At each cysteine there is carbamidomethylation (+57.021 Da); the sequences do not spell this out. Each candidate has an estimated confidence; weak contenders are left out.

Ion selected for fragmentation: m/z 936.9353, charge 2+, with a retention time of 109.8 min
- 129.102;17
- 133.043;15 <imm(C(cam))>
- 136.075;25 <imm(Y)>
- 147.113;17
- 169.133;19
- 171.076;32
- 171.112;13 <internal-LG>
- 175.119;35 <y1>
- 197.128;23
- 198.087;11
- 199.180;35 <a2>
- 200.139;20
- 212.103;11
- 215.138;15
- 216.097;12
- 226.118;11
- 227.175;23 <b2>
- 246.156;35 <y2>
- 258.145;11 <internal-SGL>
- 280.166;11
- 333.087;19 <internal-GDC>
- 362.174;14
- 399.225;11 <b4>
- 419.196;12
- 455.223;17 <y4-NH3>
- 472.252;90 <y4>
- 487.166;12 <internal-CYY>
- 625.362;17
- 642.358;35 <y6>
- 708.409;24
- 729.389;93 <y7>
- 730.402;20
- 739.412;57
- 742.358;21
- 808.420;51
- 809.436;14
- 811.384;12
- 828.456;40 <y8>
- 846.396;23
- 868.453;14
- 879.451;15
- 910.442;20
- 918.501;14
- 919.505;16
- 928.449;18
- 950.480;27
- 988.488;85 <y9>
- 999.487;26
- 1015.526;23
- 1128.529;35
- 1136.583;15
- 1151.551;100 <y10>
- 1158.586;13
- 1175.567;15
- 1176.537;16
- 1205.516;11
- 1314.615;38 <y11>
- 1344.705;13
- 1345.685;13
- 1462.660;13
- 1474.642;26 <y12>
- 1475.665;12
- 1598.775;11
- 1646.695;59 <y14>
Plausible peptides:
1. ILGDCYYCVSGLPEAR, confident
Modifications: only the fixed ones
Formula: C81H125N21O26S2
Calculated monoisotopic mass: 1871.8546 Da
Share of listed intensity explained: 50%
Bond coverage: 11 of 15
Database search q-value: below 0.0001
Order not fixed by the main ion series: G3-D4, G11-L12, P13-E14

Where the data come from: Organism of origin: Mus musculus. Recorded for this sample: genotype: wild type. The proteins underwent trypsin digestion. Instrument = Q Exactive Plus; fragmentation = HCD.